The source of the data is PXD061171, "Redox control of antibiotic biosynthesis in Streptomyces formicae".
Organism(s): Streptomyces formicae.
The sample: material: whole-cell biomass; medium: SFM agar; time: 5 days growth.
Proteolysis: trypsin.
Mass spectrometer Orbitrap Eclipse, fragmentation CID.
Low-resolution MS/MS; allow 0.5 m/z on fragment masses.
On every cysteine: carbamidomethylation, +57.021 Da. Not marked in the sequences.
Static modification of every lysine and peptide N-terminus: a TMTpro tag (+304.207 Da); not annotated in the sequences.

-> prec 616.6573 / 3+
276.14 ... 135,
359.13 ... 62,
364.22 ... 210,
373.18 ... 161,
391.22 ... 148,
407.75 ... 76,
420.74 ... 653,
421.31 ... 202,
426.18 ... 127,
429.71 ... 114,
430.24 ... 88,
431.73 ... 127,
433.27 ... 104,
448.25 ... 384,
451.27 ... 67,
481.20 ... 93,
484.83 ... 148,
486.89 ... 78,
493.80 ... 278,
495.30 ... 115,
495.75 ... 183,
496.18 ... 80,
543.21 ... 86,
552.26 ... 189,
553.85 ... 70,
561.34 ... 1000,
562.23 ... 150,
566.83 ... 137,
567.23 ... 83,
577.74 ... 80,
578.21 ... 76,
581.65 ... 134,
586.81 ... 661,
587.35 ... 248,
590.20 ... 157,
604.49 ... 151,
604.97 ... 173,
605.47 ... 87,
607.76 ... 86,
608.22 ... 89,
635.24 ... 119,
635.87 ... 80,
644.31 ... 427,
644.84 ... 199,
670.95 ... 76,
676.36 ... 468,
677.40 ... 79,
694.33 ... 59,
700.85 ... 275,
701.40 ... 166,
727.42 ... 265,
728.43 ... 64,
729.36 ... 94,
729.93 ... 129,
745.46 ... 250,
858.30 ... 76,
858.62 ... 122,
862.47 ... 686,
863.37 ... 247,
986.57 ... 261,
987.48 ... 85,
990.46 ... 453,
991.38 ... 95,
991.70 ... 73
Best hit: QQPSLQWDLGDTR
ID confidence: firm
Lower-ranked matches: nothing close
PTMs: only the fixed ones
Chemical formula: C74[13C]7H127N21[15N]2O26
Monoisotopic mass: 1846.9498 Da
Precursor error: +0.1 ppm
Explained intensity: 62%
Backbone bonds with an ion: 8 of 12
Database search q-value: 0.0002
Protein: Putative threonylcarbamoyl-AMP synthase (KY5_5480, A0A291QG09)
Taxon: Streptomyces formicae
Order not shown by the fragments: Q2-S4, D8-L9, T12-R13
Labelled peaks: [(276.14, "y2+"), (391.22, "y3+"), (448.25, "y4+"), (676.36, "y6+"), (862.47, "y7+"), (431.73, "y7++"), (990.46, "y8+"), (495.75, "y8++"), (552.26, "y9++"), (433.27, "b1+"), (745.46, "b4+"), (858.62, "b5+"), (986.57, "b6+"), (493.80, "b6++"), (586.81, "b7++"), (700.85, "b9++"), (729.36, "b10++"), (373.18, "y3-H2O+"), (430.24, "y4-H2O+"), (486.89, "y8-H2O++"), (727.42, "b4-H2O+"), (484.83, "b6-H2O++"), (561.34, "y5+ or b2+"), (644.31, "y11++ or b8++"), (677.40, "y6+ isotope"), (863.37, "y7+ isotope"), (987.48, "b6+ isotope"), (991.38, "y8+ isotope")]